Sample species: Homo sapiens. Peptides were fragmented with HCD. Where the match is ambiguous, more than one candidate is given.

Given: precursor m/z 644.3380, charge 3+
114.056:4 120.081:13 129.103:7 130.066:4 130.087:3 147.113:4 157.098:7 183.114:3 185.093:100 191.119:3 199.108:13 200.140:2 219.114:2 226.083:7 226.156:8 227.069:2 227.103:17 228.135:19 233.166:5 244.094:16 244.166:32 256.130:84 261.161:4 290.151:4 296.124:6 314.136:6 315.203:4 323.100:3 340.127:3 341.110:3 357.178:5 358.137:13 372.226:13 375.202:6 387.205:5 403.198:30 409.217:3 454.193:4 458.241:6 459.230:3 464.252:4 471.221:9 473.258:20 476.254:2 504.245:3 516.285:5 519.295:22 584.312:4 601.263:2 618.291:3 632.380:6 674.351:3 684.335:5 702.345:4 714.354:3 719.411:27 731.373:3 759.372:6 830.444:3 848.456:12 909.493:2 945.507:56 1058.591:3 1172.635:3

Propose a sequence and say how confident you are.
[Acetyl]-AAAFLNENLPESIFGAPK
Conf.: 99%

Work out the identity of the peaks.
b2 (185.093); b3 (256.130); y9 (945.507); y2 (244.166); b4 (403.198); y7 (719.411); y5 (519.295); y9 2+ (473.258); a3 (228.135); int(PE) (227.103); int(NE) (244.094); imm F (120.081); int(PE-CO) (199.108); int(NEN) (358.137); y4 (372.226); y8 (848.456); int(LNEN) (471.221); y2-H2O (226.156); y1-H2O (129.103); int(NE-H2O) (226.083); a2 (157.098); y6 (632.380); int(PES-H2O) (296.124); b7 (759.372); int(PES) (314.136); a4 (375.202); int(FL-CO) (233.166); b5 (516.285); int(LNE) (357.178); y9-H2O 2+ (464.252); y1 (147.113); int(FL) (261.161); y3 (315.203); int(AAF) (290.151); b1 (114.056); a7 (731.373); int(FLNE) (504.245); int(AF-CO) (191.119); y8-H2O (830.444); y10 (1058.591); y11 (1172.635); y1-NH3 (130.087); int(NEN-H2O) (340.127); int(AF) (219.114)

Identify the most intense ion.
m/z 185.093 represents b2, namely the first 2 residues (AA), charge 1+.

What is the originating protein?
Splicing factor 3B subunit 3 (SF3B3, Q15393), residues 839 to 856.

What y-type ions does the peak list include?
y1, y2, y3, y4, y5, y6, y7, y8, y9, y10 and y11.

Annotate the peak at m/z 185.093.
The m/z 185.093 peak is b2, meaning the first 2 residues (AA), charge 1+.